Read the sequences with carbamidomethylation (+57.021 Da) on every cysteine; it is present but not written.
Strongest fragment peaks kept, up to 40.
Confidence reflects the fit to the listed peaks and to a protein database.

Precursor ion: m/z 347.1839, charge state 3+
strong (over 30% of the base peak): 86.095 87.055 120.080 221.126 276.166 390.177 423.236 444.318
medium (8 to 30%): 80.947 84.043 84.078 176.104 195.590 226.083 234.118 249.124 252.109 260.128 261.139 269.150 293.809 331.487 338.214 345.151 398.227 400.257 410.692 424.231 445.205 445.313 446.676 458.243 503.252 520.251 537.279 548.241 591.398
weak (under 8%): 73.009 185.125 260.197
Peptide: FNAGLNFTR
Conf.: 95%
Mods: none | Theoretical neutral mass: 1038.5247 Da | Precursor mass error: +5.0 ppm | From protein: Mitochondrial outer membrane protein porin of 36 kDa (L484_021090, W9R9M3) | Residues: 158-166 | Residues the ladder does not order: F1-G4, T8-R9
Annotation: 86.10 -> imm L/I, 120.08 -> imm F, 221.13 -> internal FT-CO, 87.06 -> imm N, 276.17 -> y2, 390.18 -> b4, 423.24 -> y3, 249.12 -> internal FT, 520.25 -> y4-NH3, 537.28 -> y4, 503.25 -> b5

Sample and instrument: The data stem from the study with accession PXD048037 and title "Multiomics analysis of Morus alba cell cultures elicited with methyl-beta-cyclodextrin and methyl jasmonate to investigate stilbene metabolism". Sampled organism(s): Morus alba. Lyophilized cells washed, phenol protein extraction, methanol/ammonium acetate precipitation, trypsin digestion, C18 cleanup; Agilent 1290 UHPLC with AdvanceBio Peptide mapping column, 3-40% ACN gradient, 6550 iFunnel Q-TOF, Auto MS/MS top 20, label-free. The sample: material: suspension culture cells; extract: total protein, phenol extraction, tryptic digest. Proteins were cut into peptides with trypsin. Acquisition: CID on 6550 iFunnel Q-TOF LC/MS.